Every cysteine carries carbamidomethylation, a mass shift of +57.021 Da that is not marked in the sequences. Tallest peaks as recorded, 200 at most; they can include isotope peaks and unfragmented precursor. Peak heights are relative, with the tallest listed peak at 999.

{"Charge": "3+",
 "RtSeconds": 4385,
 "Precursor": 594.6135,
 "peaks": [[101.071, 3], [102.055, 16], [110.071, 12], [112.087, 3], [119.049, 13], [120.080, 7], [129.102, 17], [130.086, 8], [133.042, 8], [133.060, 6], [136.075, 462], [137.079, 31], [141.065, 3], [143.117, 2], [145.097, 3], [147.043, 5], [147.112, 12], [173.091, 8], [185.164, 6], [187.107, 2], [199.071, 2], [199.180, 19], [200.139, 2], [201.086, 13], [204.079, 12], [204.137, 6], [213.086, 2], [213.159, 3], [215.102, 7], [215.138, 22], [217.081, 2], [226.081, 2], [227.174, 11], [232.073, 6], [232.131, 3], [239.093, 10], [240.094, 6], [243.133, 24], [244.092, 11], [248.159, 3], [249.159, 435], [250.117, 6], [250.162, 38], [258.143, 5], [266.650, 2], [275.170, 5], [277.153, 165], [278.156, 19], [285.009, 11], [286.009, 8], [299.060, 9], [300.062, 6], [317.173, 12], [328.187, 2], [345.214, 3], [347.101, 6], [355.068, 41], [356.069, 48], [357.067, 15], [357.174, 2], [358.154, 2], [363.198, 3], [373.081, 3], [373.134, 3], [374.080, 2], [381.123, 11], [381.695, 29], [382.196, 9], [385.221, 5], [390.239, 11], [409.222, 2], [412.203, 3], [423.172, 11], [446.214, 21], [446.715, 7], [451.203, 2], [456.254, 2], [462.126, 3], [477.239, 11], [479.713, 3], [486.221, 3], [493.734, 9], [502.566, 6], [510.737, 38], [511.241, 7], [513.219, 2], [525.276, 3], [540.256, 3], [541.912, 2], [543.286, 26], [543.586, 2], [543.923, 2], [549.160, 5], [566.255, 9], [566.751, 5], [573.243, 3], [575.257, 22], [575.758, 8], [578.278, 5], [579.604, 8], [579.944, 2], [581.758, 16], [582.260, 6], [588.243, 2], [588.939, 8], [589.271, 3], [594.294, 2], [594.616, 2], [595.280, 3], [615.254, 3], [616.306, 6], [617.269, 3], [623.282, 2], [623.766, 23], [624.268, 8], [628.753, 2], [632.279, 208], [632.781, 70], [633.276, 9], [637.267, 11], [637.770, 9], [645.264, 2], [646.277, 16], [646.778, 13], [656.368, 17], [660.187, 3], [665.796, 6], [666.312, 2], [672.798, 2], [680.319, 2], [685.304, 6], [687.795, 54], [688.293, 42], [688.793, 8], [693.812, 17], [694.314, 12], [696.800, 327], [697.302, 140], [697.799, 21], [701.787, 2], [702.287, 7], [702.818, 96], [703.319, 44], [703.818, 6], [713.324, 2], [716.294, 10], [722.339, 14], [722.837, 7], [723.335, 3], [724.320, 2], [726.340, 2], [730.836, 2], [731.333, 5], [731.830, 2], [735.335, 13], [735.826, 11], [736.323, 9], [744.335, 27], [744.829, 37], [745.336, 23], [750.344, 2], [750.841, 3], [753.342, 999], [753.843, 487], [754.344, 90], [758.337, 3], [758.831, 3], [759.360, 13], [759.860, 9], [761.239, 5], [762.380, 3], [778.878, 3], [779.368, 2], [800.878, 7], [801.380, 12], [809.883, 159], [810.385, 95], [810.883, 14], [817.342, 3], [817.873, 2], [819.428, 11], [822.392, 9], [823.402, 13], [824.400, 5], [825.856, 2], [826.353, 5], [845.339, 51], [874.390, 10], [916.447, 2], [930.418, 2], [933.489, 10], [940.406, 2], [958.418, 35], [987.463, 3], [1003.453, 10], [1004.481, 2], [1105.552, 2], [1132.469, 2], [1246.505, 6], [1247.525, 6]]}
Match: YLLENEEEERNSRT
Assignment confidence: firm
PTMs: none
Precursor error: -2.3 ppm
Share of listed intensity explained: 79%
Cleavages seen: 11 of 13
Organism: Homo sapiens
Neutral mass: 1780.819 Da
Peak identities: 753.342 is y12(2+); 753.843 is y12(2+) iso1; 136.075 is Imm-Y; 249.159 is a2; 696.800 is y11(2+); 632.279 is y10(2+); 277.153 is b2; 809.883 is y13(2+); 697.302 is y11(2+) iso1; 810.385 is y13(2+) iso1; 754.344 is y12(2+) iso2; 632.781 is y10(2+) iso1; 687.795 is y11-H2O(2+); 688.293 is y11-H2O(2+) iso1; 250.162 is a2 iso1; 510.737 is y8(2+); 744.829 is b12-H2O(2+); 137.079 is Imm-Y iso1; 381.695 is y6(2+); 744.335 is y12-H2O(2+); 243.133 is int. LE; 623.766 is y10-NH3(2+); 745.336 is b12-H2O(2+) iso1; 215.138 is int. LE-CO; 575.257 is y9(2+); 446.214 is y7(2+); 697.799 is y11(2+) iso2; 199.180 is int. LL-CO; 278.156 is b2 iso1; 102.055 is y1-H2O; 810.883 is y13(2+) iso2; 801.380 is y13-H2O(2+) iso1; 317.173 is y5(2+); 244.092 is int. EN; 390.239 is b3; 477.239 is y4; 227.174 is int. LL; 566.255 is y9-H2O(2+); 382.196 is y6(2+) iso1; 688.793 is y11-H2O(2+) iso2; 588.939 is precursor-NH3(3+); 575.758 is y9(2+) iso1; 624.268 is y10-NH3(2+) iso1; 511.241 is y8(2+) iso1; 800.878 is y13-H2O(2+); 446.715 is y7(2+) iso1; 502.566 is y12(3+); 566.751 is y9-H2O(2+) iso1; 363.198 is y3; 486.221 is int. LENE; 762.380 is y6; 373.134 is int. ENE; 540.256 is y13(3+); 589.271 is precursor-NH3(3+) iso1; 112.087 is Imm-R-NH3; 357.174 is int. LEN; 226.081 is int. EN-H2O; 1132.469 is b9-NH3; 594.616 is precursor(3+)

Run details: Species sampled: Homo sapiens. The sample: material: colorectal tissue, microdissected cells (FFPE); clinical group: normal mucosa. The method of fragmentation was HCD.